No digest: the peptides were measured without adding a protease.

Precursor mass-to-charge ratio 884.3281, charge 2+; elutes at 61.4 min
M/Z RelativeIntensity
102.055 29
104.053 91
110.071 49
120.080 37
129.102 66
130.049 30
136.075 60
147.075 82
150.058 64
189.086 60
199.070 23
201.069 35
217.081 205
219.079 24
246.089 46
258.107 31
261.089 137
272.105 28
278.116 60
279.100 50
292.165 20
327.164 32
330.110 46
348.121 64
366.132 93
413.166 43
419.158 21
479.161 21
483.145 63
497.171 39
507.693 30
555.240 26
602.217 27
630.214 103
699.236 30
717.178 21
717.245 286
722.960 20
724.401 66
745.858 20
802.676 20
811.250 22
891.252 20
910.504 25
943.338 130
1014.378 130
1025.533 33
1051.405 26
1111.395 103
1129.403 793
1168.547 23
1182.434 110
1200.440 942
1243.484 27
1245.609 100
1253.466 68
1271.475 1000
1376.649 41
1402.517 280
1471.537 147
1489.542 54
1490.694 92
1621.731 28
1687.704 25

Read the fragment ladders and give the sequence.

The neutral mass calculated from the precursor m/z 884.3281 and charge 2+ is 1766.642 Da.

y series | from C-terminus | start H2O + H+ (19.018):
y1 150.058: +131.040 = M
y2 279.100: +129.042 = E
y3 366.132: +87.032 = S
y4 497.171: +131.039 = M
y ion 1051.405: +554.234 = a gap of unknown composition
Difference between MH+ and the last y ion: 716.24 = a gap of unknown composition

b ions in order from the N-terminus, measured from a proton (1.007):
b ion 483.145: +482.138 = a gap of unknown composition
b ion 630.214: +147.069 = F
b ion 717.245: +87.031 = S
b ion 943.338: +226.093 = maybe E + P; order not shown
b ion 1014.378: +71.040 = A
b ion 1129.403: +115.025 = D
b ion 1200.440: +71.037 = A
b ion 1271.475: +71.035 = A
b ion 1402.517: +131.042 = M
b ion 1489.542: +87.025 = S
Last b ion to MH+ minus water: 260.10 = maybe E + M, or P + Y; order not shown

From these steps alone: (482.138 Da)FS(226.093 Da)ADAAMSEM.

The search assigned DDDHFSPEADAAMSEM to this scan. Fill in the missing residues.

482.138 = DDDH (calculated 482.140)
226.093 = PE (calculated 226.095)
Calculated mass 1766.640 Da; observed 1766.642 Da.

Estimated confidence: 0.99
Annotated peaks:
ion	m/z
imm(E)	102.055
imm(M)	104.053
imm(H)	110.071
imm(F)	120.080
y1	150.058
internal SE-CO	189.086
internal SE-H2O	199.070
internal MS-H2O	201.069
internal SE	217.081
internal MS	219.079
internal ADA	258.107
y2-H2O	261.089
y2	279.100
y3-H2O	348.121
y3	366.132
internal PEAD	413.166
internal AMSE	419.158
y4-H2O	479.161
b4	483.145
y4	497.171
b9^2	507.693
internal PEADAA	555.240
a5	602.217
b5	630.214
b6-H2O	699.236
b6	717.245
b8	943.338
b9	1014.378
y10	1051.405
b10-H2O	1111.395
b10	1129.403
b11-H2O	1182.434
b11	1200.440
a12	1243.484
b12-H2O	1253.466
b12	1271.475
b13	1402.517
b14-H2O	1471.537
b14	1489.542
Likely interfering peptide: YKGYLVSVDGYMNMQ/2 at m/z 884.41, with y1 147.075, y2 278.116, b2 292.165, b6 724.401, b8 910.504, b9 1025.533, b11 1245.609, b12 1376.649, b13 1490.694, b14 1621.731